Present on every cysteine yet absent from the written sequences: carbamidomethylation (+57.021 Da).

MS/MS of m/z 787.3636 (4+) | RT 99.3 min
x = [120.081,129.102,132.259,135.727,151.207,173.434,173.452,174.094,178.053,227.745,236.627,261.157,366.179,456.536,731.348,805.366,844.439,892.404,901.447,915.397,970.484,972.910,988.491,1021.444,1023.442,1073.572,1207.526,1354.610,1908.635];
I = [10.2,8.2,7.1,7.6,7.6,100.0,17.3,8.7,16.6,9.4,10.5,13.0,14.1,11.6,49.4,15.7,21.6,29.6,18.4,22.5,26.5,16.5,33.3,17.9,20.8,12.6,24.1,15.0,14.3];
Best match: TSSRPAMIGSLTDGSTETFWESGDEDKNK [probable]
Precursor mass error: +3.4 ppm | Backbone bonds with an ion: 11 of 28 | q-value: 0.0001 | Measured neutral mass: 3145.425 Da | Order not fixed by the main ion series: T1-M7, G9-S10, G14-F19, G23-K27, N28-K29
Fragment ions: 731.348: b7; 988.491: b10; 892.404: y8; 970.484: b10-18; 1207.526: y10; 915.397: y16^2; 844.439: b8; 1023.442: y18^2; 1021.444: y9; 972.910: y17^2; 805.366: y7; 366.179: b7^2; 261.157: y2; 120.081: immonium F; 129.102: y1-18

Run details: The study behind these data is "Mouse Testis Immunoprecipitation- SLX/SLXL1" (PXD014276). Source species: Mus musculus. Sample conditions: material: testis lysate; treatment: SLX/SLXL1 antibody immunoprecipitation. Proteolysis: trypsin. Which fragmentation method? HCD.